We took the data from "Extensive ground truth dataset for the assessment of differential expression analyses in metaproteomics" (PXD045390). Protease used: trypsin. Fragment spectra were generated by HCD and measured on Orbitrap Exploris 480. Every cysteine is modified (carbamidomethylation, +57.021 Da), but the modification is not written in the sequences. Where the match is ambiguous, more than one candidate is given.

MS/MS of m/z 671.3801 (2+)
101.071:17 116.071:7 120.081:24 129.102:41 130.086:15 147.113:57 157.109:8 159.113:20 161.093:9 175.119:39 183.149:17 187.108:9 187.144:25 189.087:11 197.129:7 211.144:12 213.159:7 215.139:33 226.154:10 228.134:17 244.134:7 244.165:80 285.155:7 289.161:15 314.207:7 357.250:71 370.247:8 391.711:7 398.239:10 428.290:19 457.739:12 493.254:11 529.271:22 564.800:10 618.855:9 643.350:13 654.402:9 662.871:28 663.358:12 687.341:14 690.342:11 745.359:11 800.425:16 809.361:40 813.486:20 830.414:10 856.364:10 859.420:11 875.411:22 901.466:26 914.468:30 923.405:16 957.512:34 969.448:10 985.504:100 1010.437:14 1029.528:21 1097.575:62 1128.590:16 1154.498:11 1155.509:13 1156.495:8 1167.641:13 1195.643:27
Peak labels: y1 147.113, y3 357.250, y4 428.290, y8 813.486, b5 529.271, b7 687.341, b8 800.425, b9 914.468, b9 2+ 457.739, b10 985.504, b10 2+ 493.254, b12 1195.643, y1-H2O 129.102, y1-NH3 130.086, y8-H2O 2+ 398.239, y12-H2O 1167.641, b8-H2O 2+ 391.711, a10 957.512, precursor-NH3 2+ 662.871
Best candidate: RLSGDASLNAPIK
Estimated probability: 0.99
Modifications: none | Formula: C57H100N18O19 | Monoisotopic mass: 1340.7412 Da | Precursor error: +3.3 ppm | Backbone bonds with an ion: 6 of 12 | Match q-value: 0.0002 | Measured neutral mass: 1340.746 Da